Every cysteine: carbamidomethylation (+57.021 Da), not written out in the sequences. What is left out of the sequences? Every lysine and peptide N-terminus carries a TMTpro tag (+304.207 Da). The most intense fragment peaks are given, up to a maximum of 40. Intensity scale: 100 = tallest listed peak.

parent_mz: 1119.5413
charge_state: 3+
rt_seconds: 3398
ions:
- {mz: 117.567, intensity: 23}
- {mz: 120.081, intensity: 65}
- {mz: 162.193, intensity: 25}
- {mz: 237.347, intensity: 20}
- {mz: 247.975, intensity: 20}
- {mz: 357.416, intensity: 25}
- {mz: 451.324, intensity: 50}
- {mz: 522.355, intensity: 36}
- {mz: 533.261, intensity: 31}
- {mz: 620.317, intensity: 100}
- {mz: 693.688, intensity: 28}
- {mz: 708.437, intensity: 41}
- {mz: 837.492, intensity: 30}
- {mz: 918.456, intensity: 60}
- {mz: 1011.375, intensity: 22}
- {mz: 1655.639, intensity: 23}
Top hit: EADPSNFANFSAYPSEEDMIEWAK
Conf.: 90%
Modified residues: only the fixed ones; Elemental formula: C138[13C]14H220N30[15N]4O49S; Monoisotopic mass: 3355.5840 Da; Backbone bonds with an ion: 6 of 23; Protein: Epidermal growth factor receptor substrate 15 (Eps15, P42567); Organism: Mus musculus
Fragment ions: 120.08 imm F, 451.32 y1, 522.36 y2, 620.32 b3, 708.44 y3, 837.49 y4, 918.46 b6

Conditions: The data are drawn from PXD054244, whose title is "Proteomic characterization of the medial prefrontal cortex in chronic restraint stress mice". The origin of the sample is Mus musculus. Recorded for this sample: material: medial prefrontal cortex. Digestion: trypsin. The instrument used was Orbitrap Fusion Lumos.